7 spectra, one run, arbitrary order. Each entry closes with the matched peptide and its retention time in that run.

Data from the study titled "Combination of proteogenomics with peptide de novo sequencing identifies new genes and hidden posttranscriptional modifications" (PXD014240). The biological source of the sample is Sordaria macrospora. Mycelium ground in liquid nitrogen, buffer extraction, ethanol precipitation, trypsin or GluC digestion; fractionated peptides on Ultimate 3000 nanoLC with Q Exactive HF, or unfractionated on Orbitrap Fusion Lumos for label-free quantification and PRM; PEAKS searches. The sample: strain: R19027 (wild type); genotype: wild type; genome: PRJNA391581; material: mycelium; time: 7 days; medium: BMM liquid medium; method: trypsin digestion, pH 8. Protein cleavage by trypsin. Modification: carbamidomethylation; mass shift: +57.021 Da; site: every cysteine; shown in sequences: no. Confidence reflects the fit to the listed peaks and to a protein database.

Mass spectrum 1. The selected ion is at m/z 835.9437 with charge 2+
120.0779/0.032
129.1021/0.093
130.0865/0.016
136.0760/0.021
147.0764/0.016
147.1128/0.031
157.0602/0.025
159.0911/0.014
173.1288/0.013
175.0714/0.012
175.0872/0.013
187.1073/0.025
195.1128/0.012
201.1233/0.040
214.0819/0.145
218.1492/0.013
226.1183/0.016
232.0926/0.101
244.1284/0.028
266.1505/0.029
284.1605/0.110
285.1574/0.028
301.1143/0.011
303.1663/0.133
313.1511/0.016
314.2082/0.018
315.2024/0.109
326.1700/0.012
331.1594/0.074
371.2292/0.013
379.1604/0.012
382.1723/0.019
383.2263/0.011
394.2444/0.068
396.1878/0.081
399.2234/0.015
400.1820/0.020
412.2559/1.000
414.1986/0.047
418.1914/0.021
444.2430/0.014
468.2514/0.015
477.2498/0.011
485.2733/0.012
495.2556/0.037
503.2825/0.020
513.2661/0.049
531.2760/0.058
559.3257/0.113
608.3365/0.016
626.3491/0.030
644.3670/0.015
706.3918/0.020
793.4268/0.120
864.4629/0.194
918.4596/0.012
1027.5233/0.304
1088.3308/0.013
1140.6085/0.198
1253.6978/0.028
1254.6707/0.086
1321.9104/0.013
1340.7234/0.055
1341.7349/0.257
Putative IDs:
* SSGVSLLYASFFPPAK, 99%
Labelled peaks:
120.0779/0.032 "n/a"
129.1021/0.093 "y1-H2O"
130.0865/0.016 "y1-NH3"
136.0760/0.021 "imm Y"
147.0764/0.016 "a2"
147.1128/0.031 "y1"
157.0602/0.025 "b2-H2O"
159.0911/0.014 "n/a"
173.1288/0.013 "n/a"
175.0714/0.012 "b2"
175.0872/0.013 "n/a"
187.1073/0.025 "internal VS"
195.1128/0.012 "internal PP"
201.1233/0.040 "y2-NH3"
214.0819/0.145 "b3-H2O"
218.1492/0.013 "y2"
226.1183/0.016 "internal SGV-H2O"
232.0926/0.101 "b3"
244.1284/0.028 "internal SGV"
266.1505/0.029 "internal PPA"
284.1605/0.110 "n/a"
285.1574/0.028 "n/a"
301.1143/0.011 "n/a"
303.1663/0.133 "a4"
313.1511/0.016 "b4-H2O"
314.2082/0.018 "internal SLL"
315.2024/0.109 "y3"
326.1700/0.012 "n/a"
331.1594/0.074 "b4"
371.2292/0.013 "n/a"
379.1604/0.012 "n/a"
382.1723/0.019 "n/a"
383.2263/0.011 "n/a"
394.2444/0.068 "y4-H2O"
396.1878/0.081 "n/a"
399.2234/0.015 "n/a"
400.1820/0.020 "b5-H2O"
412.2559/1.000 "y4"
414.1986/0.047 "n/a"
418.1914/0.021 "b5"
444.2430/0.014 "n/a"
468.2514/0.015 "n/a"
477.2498/0.011 "n/a"
485.2733/0.012 "n/a"
495.2556/0.037 "n/a"
503.2825/0.020 "a6"
513.2661/0.049 "b6-H2O"
531.2760/0.058 "b6"
559.3257/0.113 "y5"
608.3365/0.016 "n/a"
626.3491/0.030 "b7-H2O"
644.3670/0.015 "b7"
706.3918/0.020 "y6"
793.4268/0.120 "y7"
864.4629/0.194 "y8"
918.4596/0.012 "n/a"
1027.5233/0.304 "y9"
1088.3308/0.013 "n/a"
1140.6085/0.198 "y10"
1253.6978/0.028 "y11"
1254.6707/0.086 "n/a"
1321.9104/0.013 "n/a"
1340.7234/0.055 "y12"
1341.7349/0.257 "n/a"
Retention time: 85.3 min

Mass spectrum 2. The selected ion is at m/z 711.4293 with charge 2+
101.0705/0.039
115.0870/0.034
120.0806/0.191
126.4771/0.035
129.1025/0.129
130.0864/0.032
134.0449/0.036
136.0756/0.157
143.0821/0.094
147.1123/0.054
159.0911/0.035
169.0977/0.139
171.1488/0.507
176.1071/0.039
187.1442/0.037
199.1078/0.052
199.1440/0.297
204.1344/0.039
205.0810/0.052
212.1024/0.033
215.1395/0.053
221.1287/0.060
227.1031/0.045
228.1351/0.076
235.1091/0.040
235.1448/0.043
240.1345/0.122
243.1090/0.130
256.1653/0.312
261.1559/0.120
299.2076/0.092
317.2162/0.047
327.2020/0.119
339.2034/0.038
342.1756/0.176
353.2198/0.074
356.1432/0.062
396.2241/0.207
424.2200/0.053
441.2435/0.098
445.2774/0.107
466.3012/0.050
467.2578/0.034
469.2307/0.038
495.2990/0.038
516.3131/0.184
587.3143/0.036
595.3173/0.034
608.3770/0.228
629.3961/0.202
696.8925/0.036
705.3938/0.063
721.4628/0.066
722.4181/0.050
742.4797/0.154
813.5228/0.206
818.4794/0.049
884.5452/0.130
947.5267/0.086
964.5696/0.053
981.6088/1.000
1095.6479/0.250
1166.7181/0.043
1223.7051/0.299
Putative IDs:
* VVGANPAAILAALNK, 99%
Labelled peaks:
101.0705/0.039 "n/a"
115.0870/0.034 "internal AA-CO"
120.0806/0.191 "n/a"
126.4771/0.035 "n/a"
129.1025/0.129 "y1-H2O"
130.0864/0.032 "y1-NH3"
134.0449/0.036 "n/a"
136.0756/0.157 "n/a"
143.0821/0.094 "internal AA"
147.1123/0.054 "y1"
159.0911/0.035 "n/a"
169.0977/0.139 "internal PA"
171.1488/0.507 "a2"
176.1071/0.039 "n/a"
187.1442/0.037 "n/a"
199.1078/0.052 "n/a"
199.1440/0.297 "b2"
204.1344/0.039 "n/a"
205.0810/0.052 "n/a"
212.1024/0.033 "internal NP"
215.1395/0.053 "n/a"
221.1287/0.060 "n/a"
227.1031/0.045 "n/a"
228.1351/0.076 "internal LN"
235.1091/0.040 "n/a"
235.1448/0.043 "n/a"
240.1345/0.122 "internal PAA"
243.1090/0.130 "internal GAN"
256.1653/0.312 "b3"
261.1559/0.120 "y2"
299.2076/0.092 "a4"
317.2162/0.047 "n/a"
327.2020/0.119 "b4"
339.2034/0.038 "n/a"
342.1756/0.176 "internal VGAN"
353.2198/0.074 "internal PAAI"
356.1432/0.062 "n/a"
396.2241/0.207 "n/a"
424.2200/0.053 "b5-NH3"
441.2435/0.098 "b5"
445.2774/0.107 "y4"
466.3012/0.050 "internal PAAIL"
467.2578/0.034 "n/a"
469.2307/0.038 "n/a"
495.2990/0.038 "n/a"
516.3131/0.184 "y5"
587.3143/0.036 "n/a"
595.3173/0.034 "n/a"
608.3770/0.228 "n/a"
629.3961/0.202 "y6"
696.8925/0.036 "n/a"
705.3938/0.063 "n/a"
721.4628/0.066 "n/a"
722.4181/0.050 "n/a"
742.4797/0.154 "y7"
813.5228/0.206 "y8"
818.4794/0.049 "n/a"
884.5452/0.130 "y9"
947.5267/0.086 "n/a"
964.5696/0.053 "n/a"
981.6088/1.000 "y10"
1095.6479/0.250 "y11"
1166.7181/0.043 "n/a"
1223.7051/0.299 "y13"
Retention time: 79.8 min

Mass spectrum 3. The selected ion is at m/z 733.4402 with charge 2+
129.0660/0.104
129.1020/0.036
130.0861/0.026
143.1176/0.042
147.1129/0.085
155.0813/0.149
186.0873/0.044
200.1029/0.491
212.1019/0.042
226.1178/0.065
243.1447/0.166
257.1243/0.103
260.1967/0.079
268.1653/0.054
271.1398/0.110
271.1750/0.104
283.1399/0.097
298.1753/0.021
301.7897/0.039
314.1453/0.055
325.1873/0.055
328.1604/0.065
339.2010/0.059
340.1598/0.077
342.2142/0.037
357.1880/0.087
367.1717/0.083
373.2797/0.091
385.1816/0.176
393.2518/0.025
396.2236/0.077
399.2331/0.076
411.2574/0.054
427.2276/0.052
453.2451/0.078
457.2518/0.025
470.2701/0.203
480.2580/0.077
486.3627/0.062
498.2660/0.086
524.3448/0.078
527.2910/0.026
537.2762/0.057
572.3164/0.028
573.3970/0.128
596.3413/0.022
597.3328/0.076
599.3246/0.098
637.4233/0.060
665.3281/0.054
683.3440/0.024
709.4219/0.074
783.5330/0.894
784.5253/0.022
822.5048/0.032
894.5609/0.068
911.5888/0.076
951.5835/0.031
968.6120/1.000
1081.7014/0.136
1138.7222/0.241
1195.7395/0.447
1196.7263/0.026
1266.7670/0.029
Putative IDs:
* AGAAGGIGQPLSLLLK, 99%
Labelled peaks:
129.0660/0.104 "b2"
129.1020/0.036 "y1-H2O"
130.0861/0.026 "y1-NH3"
143.1176/0.042 "n/a"
147.1129/0.085 "y1"
155.0813/0.149 "n/a"
186.0873/0.044 "internal GQ"
200.1029/0.491 "b3"
212.1019/0.042 "n/a"
226.1178/0.065 "internal QP"
243.1447/0.166 "a4"
257.1243/0.103 "internal GAAG"
260.1967/0.079 "y2"
268.1653/0.054 "n/a"
271.1398/0.110 "b4"
271.1750/0.104 "n/a"
283.1399/0.097 "internal GQP"
298.1753/0.021 "internal PLS"
301.7897/0.039 "n/a"
314.1453/0.055 "n/a"
325.1873/0.055 "n/a"
328.1604/0.065 "b5"
339.2010/0.059 "internal QPL"
340.1598/0.077 "n/a"
342.2142/0.037 "n/a"
357.1880/0.087 "a6"
367.1717/0.083 "b6-H2O"
373.2797/0.091 "y3"
385.1816/0.176 "b6"
393.2518/0.025 "n/a"
396.2236/0.077 "internal IGQP"
399.2331/0.076 "n/a"
411.2574/0.054 "internal PLSL"
427.2276/0.052 "n/a"
453.2451/0.078 "n/a"
457.2518/0.025 "n/a"
470.2701/0.203 "a7"
480.2580/0.077 "b7-H2O"
486.3627/0.062 "y4"
498.2660/0.086 "b7"
524.3448/0.078 "internal PLSLL"
527.2910/0.026 "n/a"
537.2762/0.057 "b8-H2O"
572.3164/0.028 "n/a"
573.3970/0.128 "y5"
596.3413/0.022 "n/a"
597.3328/0.076 "n/a"
599.3246/0.098 "n/a"
637.4233/0.060 "internal PLSLLL"
665.3281/0.054 "b9-H2O"
683.3440/0.024 "b9"
709.4219/0.074 "n/a"
783.5330/0.894 "y7"
784.5253/0.022 "n/a"
822.5048/0.032 "n/a"
894.5609/0.068 "y8-NH3"
911.5888/0.076 "y8"
951.5835/0.031 "y9-NH3"
968.6120/1.000 "y9"
1081.7014/0.136 "y10"
1138.7222/0.241 "y11"
1195.7395/0.447 "y12"
1196.7263/0.026 "n/a"
1266.7670/0.029 "y13"
Retention time: 77.3 min

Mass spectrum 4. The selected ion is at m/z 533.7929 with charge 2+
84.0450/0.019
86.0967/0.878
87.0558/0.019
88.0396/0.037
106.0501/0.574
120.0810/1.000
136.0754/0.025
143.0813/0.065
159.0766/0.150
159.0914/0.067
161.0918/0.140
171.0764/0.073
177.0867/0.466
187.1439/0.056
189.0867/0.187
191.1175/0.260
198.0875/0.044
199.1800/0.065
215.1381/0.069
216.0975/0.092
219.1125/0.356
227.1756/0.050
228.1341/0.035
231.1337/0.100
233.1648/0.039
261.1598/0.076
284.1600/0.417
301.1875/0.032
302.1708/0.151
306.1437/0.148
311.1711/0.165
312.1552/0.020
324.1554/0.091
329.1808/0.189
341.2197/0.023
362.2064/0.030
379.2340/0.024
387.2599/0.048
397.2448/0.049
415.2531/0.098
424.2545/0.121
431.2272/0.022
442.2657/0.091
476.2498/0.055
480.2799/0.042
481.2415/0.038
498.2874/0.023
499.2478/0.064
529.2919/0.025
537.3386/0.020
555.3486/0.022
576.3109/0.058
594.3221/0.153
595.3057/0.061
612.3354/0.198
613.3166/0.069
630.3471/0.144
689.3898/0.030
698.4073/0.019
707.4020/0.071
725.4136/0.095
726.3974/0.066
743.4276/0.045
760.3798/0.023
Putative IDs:
* STLINTIFAS, 99%
Labelled peaks:
84.0450/0.019 "n/a"
86.0967/0.878 "imm L/I"
87.0558/0.019 "imm N"
88.0396/0.037 "y1-H2O"
106.0501/0.574 "y1"
120.0810/1.000 "imm F"
136.0754/0.025 "n/a"
143.0813/0.065 "n/a"
159.0766/0.150 "y2-H2O"
159.0914/0.067 "n/a"
161.0918/0.140 "a2"
171.0764/0.073 "b2-H2O"
177.0867/0.466 "y2"
187.1439/0.056 "internal TL-CO"
189.0867/0.187 "b2"
191.1175/0.260 "internal FA-CO"
198.0875/0.044 "internal NT-H2O"
199.1800/0.065 "internal LI-CO"
215.1381/0.069 "internal TL"
216.0975/0.092 "internal NT"
219.1125/0.356 "internal FA"
227.1756/0.050 "internal LI"
228.1341/0.035 "internal IN"
231.1337/0.100 "n/a"
233.1648/0.039 "internal IF-CO"
261.1598/0.076 "internal IF"
284.1600/0.417 "b3-H2O"
301.1875/0.032 "n/a"
302.1708/0.151 "b3"
306.1437/0.148 "y3-H2O"
311.1711/0.165 "internal INT-H2O"
312.1552/0.020 "n/a"
324.1554/0.091 "y3"
329.1808/0.189 "internal INT"
341.2197/0.023 "internal LIN"
362.2064/0.030 "internal TIF"
379.2340/0.024 "n/a"
387.2599/0.048 "a4"
397.2448/0.049 "b4-H2O"
415.2531/0.098 "b4"
424.2545/0.121 "n/a"
431.2272/0.022 "n/a"
442.2657/0.091 "internal TLIN"
476.2498/0.055 "internal NTIF"
480.2799/0.042 "n/a"
481.2415/0.038 "n/a"
498.2874/0.023 "n/a"
499.2478/0.064 "n/a"
529.2919/0.025 "b5"
537.3386/0.020 "n/a"
555.3486/0.022 "n/a"
576.3109/0.058 "n/a"
594.3221/0.153 "n/a"
595.3057/0.061 "n/a"
612.3354/0.198 "b6-H2O"
613.3166/0.069 "b6-NH3"
630.3471/0.144 "b6"
689.3898/0.030 "n/a"
698.4073/0.019 "n/a"
707.4020/0.071 "n/a"
725.4136/0.095 "b7-H2O"
726.3974/0.066 "b7-NH3"
743.4276/0.045 "b7"
760.3798/0.023 "n/a"
Retention time: 81.5 min

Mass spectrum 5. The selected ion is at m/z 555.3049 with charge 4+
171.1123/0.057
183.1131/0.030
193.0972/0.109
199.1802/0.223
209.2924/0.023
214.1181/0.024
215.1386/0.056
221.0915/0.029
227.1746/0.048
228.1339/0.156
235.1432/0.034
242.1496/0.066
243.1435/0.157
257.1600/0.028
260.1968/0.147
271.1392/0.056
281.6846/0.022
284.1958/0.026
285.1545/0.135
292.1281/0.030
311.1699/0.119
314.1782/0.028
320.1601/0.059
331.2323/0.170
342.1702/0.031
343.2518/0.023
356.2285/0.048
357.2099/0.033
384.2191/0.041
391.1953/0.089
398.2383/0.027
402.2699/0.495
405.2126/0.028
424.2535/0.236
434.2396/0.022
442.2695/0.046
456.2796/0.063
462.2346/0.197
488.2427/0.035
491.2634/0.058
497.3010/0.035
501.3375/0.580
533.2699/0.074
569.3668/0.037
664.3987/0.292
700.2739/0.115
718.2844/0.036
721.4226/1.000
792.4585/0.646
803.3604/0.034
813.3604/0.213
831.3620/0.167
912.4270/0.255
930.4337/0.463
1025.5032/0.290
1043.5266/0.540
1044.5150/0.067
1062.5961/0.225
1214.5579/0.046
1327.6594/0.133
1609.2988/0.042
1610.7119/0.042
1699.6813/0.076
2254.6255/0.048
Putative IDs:
* ESEEKDLVIIGGGVAGYVAAIK, 99%
Labelled peaks:
171.1123/0.057 "internal IG"
183.1131/0.030 "n/a"
193.0972/0.109 "internal GY-CO"
199.1802/0.223 "internal II-CO"
209.2924/0.023 "n/a"
214.1181/0.024 "internal GGV"
215.1386/0.056 "n/a"
221.0915/0.029 "internal GY"
227.1746/0.048 "internal II"
228.1339/0.156 "internal IGG"
235.1432/0.034 "n/a"
242.1496/0.066 "internal VAA"
243.1435/0.157 "n/a"
257.1600/0.028 "n/a"
260.1968/0.147 "y2"
271.1392/0.056 "internal GGGV"
281.6846/0.022 "n/a"
284.1958/0.026 "internal IIG"
285.1545/0.135 "internal IGGG"
292.1281/0.030 "internal AGY"
311.1699/0.119 "n/a"
314.1782/0.028 "n/a"
320.1601/0.059 "internal GYV"
331.2323/0.170 "y3"
342.1702/0.031 "n/a"
343.2518/0.023 "n/a"
356.2285/0.048 "n/a"
357.2099/0.033 "internal KDL"
384.2191/0.041 "n/a"
391.1953/0.089 "internal VAGY"
398.2383/0.027 "n/a"
402.2699/0.495 "y4"
405.2126/0.028 "internal YVAA"
424.2535/0.236 "n/a"
434.2396/0.022 "n/a"
442.2695/0.046 "n/a"
456.2796/0.063 "internal KDLV"
462.2346/0.197 "n/a"
488.2427/0.035 "n/a"
491.2634/0.058 "n/a"
497.3010/0.035 "n/a"
501.3375/0.580 "y5"
533.2699/0.074 "n/a"
569.3668/0.037 "n/a"
664.3987/0.292 "y6"
700.2739/0.115 "b6-H2O"
718.2844/0.036 "b6"
721.4226/1.000 "y7"
792.4585/0.646 "y8"
803.3604/0.034 "n/a"
813.3604/0.213 "b7-H2O"
831.3620/0.167 "b7"
912.4270/0.255 "b8-H2O"
930.4337/0.463 "b8"
1025.5032/0.290 "b9-H2O"
1043.5266/0.540 "b9"
1044.5150/0.067 "n/a"
1062.5961/0.225 "y12"
1214.5579/0.046 "n/a"
1327.6594/0.133 "b13"
1609.2988/0.042 "n/a"
1610.7119/0.042 "n/a"
1699.6813/0.076 "n/a"
2254.6255/0.048 "n/a"
Retention time: 76.0 min

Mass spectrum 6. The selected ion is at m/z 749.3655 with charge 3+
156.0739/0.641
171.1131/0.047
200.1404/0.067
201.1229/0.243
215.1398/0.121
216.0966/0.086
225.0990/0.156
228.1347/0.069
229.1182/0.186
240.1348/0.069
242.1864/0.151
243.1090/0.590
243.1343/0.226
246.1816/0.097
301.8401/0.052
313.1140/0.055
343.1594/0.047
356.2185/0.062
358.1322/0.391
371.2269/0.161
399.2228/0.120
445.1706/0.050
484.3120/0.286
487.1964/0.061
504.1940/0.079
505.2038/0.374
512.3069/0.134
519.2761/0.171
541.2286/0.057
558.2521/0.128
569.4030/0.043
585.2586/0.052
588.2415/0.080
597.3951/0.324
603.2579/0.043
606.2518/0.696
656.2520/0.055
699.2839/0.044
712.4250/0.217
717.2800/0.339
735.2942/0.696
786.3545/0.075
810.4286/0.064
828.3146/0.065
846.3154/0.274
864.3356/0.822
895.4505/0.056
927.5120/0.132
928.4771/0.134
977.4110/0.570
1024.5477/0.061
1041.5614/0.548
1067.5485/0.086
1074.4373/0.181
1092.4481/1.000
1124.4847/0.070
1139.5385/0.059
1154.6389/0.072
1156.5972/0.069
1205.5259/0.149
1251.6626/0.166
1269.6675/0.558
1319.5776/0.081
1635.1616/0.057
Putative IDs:
* LKELIDSQNLDLEETFDSH, 99%
Labelled peaks:
156.0739/0.641 "y1"
171.1131/0.047 "n/a"
200.1404/0.067 "internal NL-CO"
201.1229/0.243 "internal ID-CO"
215.1398/0.121 "internal EL-CO"
216.0966/0.086 "internal SQ"
225.0990/0.156 "y2-H2O"
228.1347/0.069 "internal NL"
229.1182/0.186 "internal ID"
240.1348/0.069 "n/a"
242.1864/0.151 "b2"
243.1090/0.590 "y2"
243.1343/0.226 "internal EL"
246.1816/0.097 "n/a"
301.8401/0.052 "n/a"
313.1140/0.055 "n/a"
343.1594/0.047 "internal NLD"
356.2185/0.062 "internal ELI"
358.1322/0.391 "y3"
371.2269/0.161 "b3"
399.2228/0.120 "n/a"
445.1706/0.050 "internal DSQN"
484.3120/0.286 "b4"
487.1964/0.061 "y4-H2O"
504.1940/0.079 "n/a"
505.2038/0.374 "y4"
512.3069/0.134 "n/a"
519.2761/0.171 "n/a"
541.2286/0.057 "n/a"
558.2521/0.128 "n/a"
569.4030/0.043 "a5"
585.2586/0.052 "n/a"
588.2415/0.080 "y5-H2O"
597.3951/0.324 "b5"
603.2579/0.043 "n/a"
606.2518/0.696 "y5"
656.2520/0.055 "n/a"
699.2839/0.044 "n/a"
712.4250/0.217 "b6"
717.2800/0.339 "y6-H2O"
735.2942/0.696 "y6"
786.3545/0.075 "n/a"
810.4286/0.064 "n/a"
828.3146/0.065 "n/a"
846.3154/0.274 "y7-H2O"
864.3356/0.822 "y7"
895.4505/0.056 "n/a"
927.5120/0.132 "b8"
928.4771/0.134 "n/a"
977.4110/0.570 "y8"
1024.5477/0.061 "n/a"
1041.5614/0.548 "b9"
1067.5485/0.086 "n/a"
1074.4373/0.181 "y9-H2O"
1092.4481/1.000 "y9"
1124.4847/0.070 "n/a"
1139.5385/0.059 "n/a"
1154.6389/0.072 "b10"
1156.5972/0.069 "n/a"
1205.5259/0.149 "y10"
1251.6626/0.166 "b11-H2O"
1269.6675/0.558 "b11"
1319.5776/0.081 "y11"
1635.1616/0.057 "n/a"
Retention time: 66.0 min

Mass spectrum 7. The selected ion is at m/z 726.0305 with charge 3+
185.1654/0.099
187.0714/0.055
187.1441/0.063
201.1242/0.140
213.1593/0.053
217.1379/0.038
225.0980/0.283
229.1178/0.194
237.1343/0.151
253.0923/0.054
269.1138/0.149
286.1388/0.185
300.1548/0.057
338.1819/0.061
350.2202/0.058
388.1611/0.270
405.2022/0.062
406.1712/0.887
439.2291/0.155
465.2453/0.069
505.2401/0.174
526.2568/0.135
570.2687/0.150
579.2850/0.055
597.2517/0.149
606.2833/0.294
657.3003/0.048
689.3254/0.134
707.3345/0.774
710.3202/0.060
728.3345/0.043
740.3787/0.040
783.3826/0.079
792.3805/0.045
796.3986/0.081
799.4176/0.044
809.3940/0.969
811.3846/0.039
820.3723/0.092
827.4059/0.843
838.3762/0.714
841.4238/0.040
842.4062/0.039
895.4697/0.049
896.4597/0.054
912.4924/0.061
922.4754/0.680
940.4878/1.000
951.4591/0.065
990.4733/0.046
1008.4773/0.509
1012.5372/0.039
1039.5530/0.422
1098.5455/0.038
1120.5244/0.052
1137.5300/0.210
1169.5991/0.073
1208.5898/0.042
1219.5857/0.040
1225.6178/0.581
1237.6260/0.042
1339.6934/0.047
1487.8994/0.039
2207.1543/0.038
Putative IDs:
* VIHDNFTIVEGLMTTVHSY, 99%
Labelled peaks:
185.1654/0.099 "a2"
187.0714/0.055 "internal EG"
187.1441/0.063 "n/a"
201.1242/0.140 "internal TV"
213.1593/0.053 "b2"
217.1379/0.038 "n/a"
225.0980/0.283 "internal HS"
229.1178/0.194 "internal VE"
237.1343/0.151 "internal VH"
253.0923/0.054 "internal HD"
269.1138/0.149 "y2"
286.1388/0.185 "internal VEG"
300.1548/0.057 "internal EGL"
338.1819/0.061 "internal TVH"
350.2202/0.058 "b3"
388.1611/0.270 "y3-H2O"
405.2022/0.062 "b7-H2O²⁺"
406.1712/0.887 "y3"
439.2291/0.155 "internal TTVH"
465.2453/0.069 "b4"
505.2401/0.174 "y4"
526.2568/0.135 "n/a"
570.2687/0.150 "n/a"
579.2850/0.055 "b5"
597.2517/0.149 "n/a"
606.2833/0.294 "y5"
657.3003/0.048 "n/a"
689.3254/0.134 "y6-H2O"
707.3345/0.774 "y6"
710.3202/0.060 "n/a"
728.3345/0.043 "n/a"
740.3787/0.040 "n/a"
783.3826/0.079 "n/a"
792.3805/0.045 "n/a"
796.3986/0.081 "n/a"
799.4176/0.044 "n/a"
809.3940/0.969 "b7-H2O"
811.3846/0.039 "n/a"
820.3723/0.092 "y7-H2O"
827.4059/0.843 "b7"
838.3762/0.714 "y7"
841.4238/0.040 "n/a"
842.4062/0.039 "n/a"
895.4697/0.049 "n/a"
896.4597/0.054 "n/a"
912.4924/0.061 "a8"
922.4754/0.680 "b8-H2O"
940.4878/1.000 "b8"
951.4591/0.065 "y8"
990.4733/0.046 "y9-H2O"
1008.4773/0.509 "y9"
1012.5372/0.039 "n/a"
1039.5530/0.422 "b9"
1098.5455/0.038 "n/a"
1120.5244/0.052 "n/a"
1137.5300/0.210 "y10"
1169.5991/0.073 "n/a"
1208.5898/0.042 "b11-NH3"
1219.5857/0.040 "n/a"
1225.6178/0.581 "b11"
1237.6260/0.042 "n/a"
1339.6934/0.047 "n/a"
1487.8994/0.039 "n/a"
2207.1543/0.038 "n/a"
Retention time: 80.4 min